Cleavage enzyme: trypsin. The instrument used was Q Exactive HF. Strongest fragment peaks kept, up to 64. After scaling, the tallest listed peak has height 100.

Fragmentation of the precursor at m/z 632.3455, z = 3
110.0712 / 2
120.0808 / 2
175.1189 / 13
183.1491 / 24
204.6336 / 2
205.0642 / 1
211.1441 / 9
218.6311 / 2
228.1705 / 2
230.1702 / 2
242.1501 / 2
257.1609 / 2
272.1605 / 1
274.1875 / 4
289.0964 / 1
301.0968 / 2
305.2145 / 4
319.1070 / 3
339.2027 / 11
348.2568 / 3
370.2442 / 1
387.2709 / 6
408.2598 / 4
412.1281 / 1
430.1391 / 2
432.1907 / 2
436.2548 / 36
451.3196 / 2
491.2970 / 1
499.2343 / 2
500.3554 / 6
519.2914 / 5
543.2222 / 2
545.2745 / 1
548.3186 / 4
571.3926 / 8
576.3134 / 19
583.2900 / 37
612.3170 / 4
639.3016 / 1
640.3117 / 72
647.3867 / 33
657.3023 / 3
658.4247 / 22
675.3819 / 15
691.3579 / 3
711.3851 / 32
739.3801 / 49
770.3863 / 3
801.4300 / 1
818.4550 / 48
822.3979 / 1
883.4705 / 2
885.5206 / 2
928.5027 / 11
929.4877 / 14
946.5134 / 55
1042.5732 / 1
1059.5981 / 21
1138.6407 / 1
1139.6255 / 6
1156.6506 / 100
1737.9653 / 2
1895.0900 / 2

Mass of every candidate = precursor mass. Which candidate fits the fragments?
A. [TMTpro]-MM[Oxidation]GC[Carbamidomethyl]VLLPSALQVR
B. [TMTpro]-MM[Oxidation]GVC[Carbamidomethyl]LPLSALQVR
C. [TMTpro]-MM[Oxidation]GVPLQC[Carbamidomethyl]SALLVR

It's C: [TMTpro]-MM[Oxidation]GVPLQC[Carbamidomethyl]SALLVR. The b and y ion matches total 5 for A, 7 for B and 14 for C.

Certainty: very strong
Marked peaks:
175.1189 y1 +R
274.1875 y2 +V
387.2709 y3 +L
500.3554 y4 +L
571.3926 y5 +A
658.4247 y6 +S
818.4550 y7 +C[Carbamidomethyl]
946.5134 y8 +Q
1059.5981 y9 +L
1156.6506 y10 +P
436.2548 b1 +[TMTpro]-M
583.2900 b2 +M[Oxidation]
640.3117 b3 +G
739.3801 b4 +V
257.1609 y2-NH3
370.2442 y3-NH3
801.4300 y7-NH3
928.5027 y8-H2O
929.4877 y8-NH3
1042.5732 y9-NH3
1138.6407 y10-H2O
1139.6255 y10-NH3
519.2914 b2-CH4SO
576.3134 b3-CH4SO
675.3819 b4-CH4SO
885.5206 b6-CH4SO
408.2598 a1
612.3170 a3
711.3851 a4
183.1491 PL-CO internal
205.0642 M[Oxidation]G internal
211.1441 PL internal
242.1501 LQ internal
272.1605 SAL internal
289.0964 QC[Carbamidomethyl] internal
301.0968 C[Carbamidomethyl]SA-H2O internal
319.1070 C[Carbamidomethyl]SA internal
339.2027 PLQ internal
432.1907 C[Carbamidomethyl]SAL internal
499.2343 PLQC[Carbamidomethyl] internal
657.3023 PLQC[Carbamidomethyl]SA internal
305.2145 intact tag